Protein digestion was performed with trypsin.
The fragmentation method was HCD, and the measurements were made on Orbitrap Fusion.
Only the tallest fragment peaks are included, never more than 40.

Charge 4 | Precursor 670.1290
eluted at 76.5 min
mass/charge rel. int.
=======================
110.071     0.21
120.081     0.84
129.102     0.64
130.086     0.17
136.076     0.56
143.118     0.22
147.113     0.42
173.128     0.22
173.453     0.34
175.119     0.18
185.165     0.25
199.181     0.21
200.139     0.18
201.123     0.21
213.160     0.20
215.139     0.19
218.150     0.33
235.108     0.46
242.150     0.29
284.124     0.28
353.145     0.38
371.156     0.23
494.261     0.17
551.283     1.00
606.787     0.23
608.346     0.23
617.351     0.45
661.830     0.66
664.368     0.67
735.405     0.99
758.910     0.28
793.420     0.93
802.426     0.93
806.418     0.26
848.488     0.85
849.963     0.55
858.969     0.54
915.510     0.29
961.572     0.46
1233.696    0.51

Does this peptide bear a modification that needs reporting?
No, none.

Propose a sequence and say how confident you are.
LQTKPHSVQTLPADSIILALGFEAK - very high

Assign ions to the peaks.
* 147.11 = y1
* 218.15 = y2
* 494.26 = y4
* 551.28 = y5
* 664.37 = y6
* 735.41 = y7
* 848.49 = y8
* 961.57 = y9
* 242.15 = b2
* 1233.70 = b11
* 617.35 = b11^2+
* 758.91 = b14^2+
* 802.43 = b15^2+
* 858.97 = b16^2+
* 915.51 = b17^2+
* 129.10 = y1-18
* 130.09 = y1-17
* 200.14 = y2-18
* 201.12 = y2-17
* 608.35 = b11-18^2+
* 793.42 = b15-18^2+
* 849.96 = b16-18^2+
* 215.14 = int. TL
* 284.12 = int. PAD
* 371.16 = int. PADS
* 110.07 = immonium H
* 120.08 = immonium F